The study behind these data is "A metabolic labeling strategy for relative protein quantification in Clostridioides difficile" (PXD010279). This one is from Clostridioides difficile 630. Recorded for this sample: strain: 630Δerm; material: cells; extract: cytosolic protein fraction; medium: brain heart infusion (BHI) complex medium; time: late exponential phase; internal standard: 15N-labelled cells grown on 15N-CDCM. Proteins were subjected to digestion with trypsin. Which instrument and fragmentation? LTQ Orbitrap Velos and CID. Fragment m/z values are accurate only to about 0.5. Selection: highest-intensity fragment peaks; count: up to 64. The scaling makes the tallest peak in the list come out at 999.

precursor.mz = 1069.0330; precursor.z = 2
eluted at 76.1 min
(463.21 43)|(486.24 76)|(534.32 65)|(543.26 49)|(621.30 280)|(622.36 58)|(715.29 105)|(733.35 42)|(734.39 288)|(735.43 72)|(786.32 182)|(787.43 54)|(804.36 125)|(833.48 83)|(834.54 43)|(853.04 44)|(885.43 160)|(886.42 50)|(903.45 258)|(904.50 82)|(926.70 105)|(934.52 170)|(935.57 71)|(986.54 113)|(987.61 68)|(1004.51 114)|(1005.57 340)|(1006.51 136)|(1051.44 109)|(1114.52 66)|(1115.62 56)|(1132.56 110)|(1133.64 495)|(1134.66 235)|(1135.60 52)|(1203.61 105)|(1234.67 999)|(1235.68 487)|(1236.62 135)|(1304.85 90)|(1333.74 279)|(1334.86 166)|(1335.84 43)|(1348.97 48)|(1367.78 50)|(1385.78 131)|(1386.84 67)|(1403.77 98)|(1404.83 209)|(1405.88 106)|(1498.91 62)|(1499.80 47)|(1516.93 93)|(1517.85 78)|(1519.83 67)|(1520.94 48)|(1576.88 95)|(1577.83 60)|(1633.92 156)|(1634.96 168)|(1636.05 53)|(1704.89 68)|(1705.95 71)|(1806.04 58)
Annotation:
ion	m/z
y(5)	463.21
b(5)-H2O	486.24
y(6)	534.32
b(6)-H2O	543.26
y(7)	621.30
y(7) 13C	622.36
b(8)-H2O	715.29
b(8)	733.35
y(8)	734.39
y(8) 13C	735.43
b(9)-H2O	786.32
b(9)-H2O 13C	787.43
b(9)	804.36
y(9)	833.48
y(9) 13C	834.54
y(20)++	853.04
b(10)-H2O	885.43
b(10)	903.45
b(10) 13C	904.50
y(21)++	926.70
y(10)	934.52
y(10) 13C	935.57
b(11)-H2O	986.54
b(11)	1004.51
y(11)	1005.57
y(11) 13C	1006.51
b(13)-H2O	1114.52
b(13)	1132.56
y(13)	1133.64
y(13) 13C	1134.66
b(14)	1203.61
y(14)	1234.67
y(14) 13C	1235.68
y(15)	1333.74
y(15) 13C	1334.86
b(16)-H2O	1385.78
b(16)	1403.77
y(16)	1404.83
y(16) 13C	1405.88
b(17)-H2O	1498.91
b(17)	1516.93
b(17) 13C	1517.85
y(17)	1519.83
y(17) 13C	1520.94
y(18)	1576.88
y(18) 13C	1577.83
y(19)	1633.92
y(19) 13C	1634.96
y(20)	1704.89
y(20) 13C	1705.95
b(20)	1806.04
Putative peptide: EGVFAGGDAVTGAATVISAMGAGK
Posterior probability: 99%
Modifications: none; Chemical formula: C91H149N25O32S; Share of listed intensity explained: 90%; Backbone bonds with an ion: 17 of 23; Protein: Glutamate synthase (aspB1, Q18C58); Residues: 425-448